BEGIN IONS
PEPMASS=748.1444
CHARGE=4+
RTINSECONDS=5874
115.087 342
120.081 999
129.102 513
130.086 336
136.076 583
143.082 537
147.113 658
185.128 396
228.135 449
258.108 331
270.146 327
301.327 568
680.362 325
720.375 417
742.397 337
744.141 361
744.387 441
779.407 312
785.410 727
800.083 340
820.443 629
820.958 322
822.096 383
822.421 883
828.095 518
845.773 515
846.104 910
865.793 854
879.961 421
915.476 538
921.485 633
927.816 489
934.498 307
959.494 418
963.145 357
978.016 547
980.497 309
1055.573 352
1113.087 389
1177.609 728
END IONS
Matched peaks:
y1: 147.11
y6: 680.36
y20^3: 800.08
y21^3: 845.77
y23^3: 921.49
y24^3: 959.49
b2: 228.14
y1-H2O: 129.10
y1-NH3: 130.09
Imm-F: 120.08
Imm-Y: 136.08
y21^3+i: 846.10
Possible sequences:
* LNNLHVQRADMNRLIMNYLVTEGFK - strong, 90%
Modified residues: none | Formula: C131H213N39O37S2 | Monoisotopic mass: 2988.5426 Da | Mass error: +2.0 ppm | Intensity explained: 34% | Cleavages seen: 6 of 24 | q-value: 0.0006 | Source protein: Glucose-induced degradation protein 8 homolog (Gid8, Q9D7M1) | Location: 19-43 | Protein's organism: Mus musculus

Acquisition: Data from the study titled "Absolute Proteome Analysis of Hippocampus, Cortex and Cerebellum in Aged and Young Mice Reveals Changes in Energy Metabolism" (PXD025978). The sample analysed here came from Mus musculus. Label-free total protein approach proteomics comparing young (1 month) and aged (22 month) mouse brains. Hippocampus, frontal cortex and cerebellum from five animals per age group were analysed to assess age-related changes in energy metabolism and neurotransmission proteins. Sample details: strain: C57BL/10J; extract: SDS lysate, MED FASP LysC and trypsin digest. Digested with trypsin. Instrument and fragmentation method: Q Exactive HF, HCD.